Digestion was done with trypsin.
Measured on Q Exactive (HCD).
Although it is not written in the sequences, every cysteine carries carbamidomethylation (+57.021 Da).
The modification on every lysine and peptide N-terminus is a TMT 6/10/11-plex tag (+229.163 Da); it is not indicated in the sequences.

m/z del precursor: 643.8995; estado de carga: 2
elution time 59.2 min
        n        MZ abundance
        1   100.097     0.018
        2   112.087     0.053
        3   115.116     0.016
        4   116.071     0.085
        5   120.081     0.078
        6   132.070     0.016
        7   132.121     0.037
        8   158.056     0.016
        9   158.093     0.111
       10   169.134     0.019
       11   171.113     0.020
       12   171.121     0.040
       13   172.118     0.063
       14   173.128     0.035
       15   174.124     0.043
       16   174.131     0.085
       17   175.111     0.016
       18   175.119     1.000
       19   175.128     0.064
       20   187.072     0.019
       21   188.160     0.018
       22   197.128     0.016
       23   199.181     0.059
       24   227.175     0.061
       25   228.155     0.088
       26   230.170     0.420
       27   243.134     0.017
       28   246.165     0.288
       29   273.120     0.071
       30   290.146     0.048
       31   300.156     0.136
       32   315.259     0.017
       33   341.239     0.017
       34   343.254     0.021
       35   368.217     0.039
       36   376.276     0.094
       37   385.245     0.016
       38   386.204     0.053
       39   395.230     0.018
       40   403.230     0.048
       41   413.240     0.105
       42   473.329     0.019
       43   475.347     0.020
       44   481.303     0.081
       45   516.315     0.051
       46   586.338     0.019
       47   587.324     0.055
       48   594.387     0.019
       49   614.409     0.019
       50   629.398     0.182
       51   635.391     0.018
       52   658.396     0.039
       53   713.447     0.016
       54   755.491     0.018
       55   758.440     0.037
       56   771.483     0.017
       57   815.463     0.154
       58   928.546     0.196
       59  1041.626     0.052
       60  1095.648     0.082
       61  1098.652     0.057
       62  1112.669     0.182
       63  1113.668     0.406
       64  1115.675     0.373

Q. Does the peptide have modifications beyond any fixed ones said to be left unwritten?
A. None to report.

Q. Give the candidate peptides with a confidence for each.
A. LSVEILLDR
Chance of being right: 99%

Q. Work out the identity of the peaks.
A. y(1) 175.119, y(2) 290.146, y(3) 403.230, y(4) 516.315, y(5) 629.398, y(6) 758.440, b(1) 343.254, b(4) 658.396, b(5) 771.483, b(8) 1112.669, y(1)-NH3 158.093, y(2)-NH3 273.120, y(3)-NH3 386.204, a(1) 315.259, p-NH3++ 635.391, imm R-NH3 112.087, tag ion 230.170

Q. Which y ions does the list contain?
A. y1, y2, y3, y4, y5 and y6.

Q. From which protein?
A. Phosphoinositide 3-kinase regulatory subunit 4 (Pik3r4, Q8VD65), residues 409 to 417.

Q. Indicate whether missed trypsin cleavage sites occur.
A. None present.

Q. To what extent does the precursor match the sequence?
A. Calculation gives m/z 643.8977, hence an error of +2.8 ppm.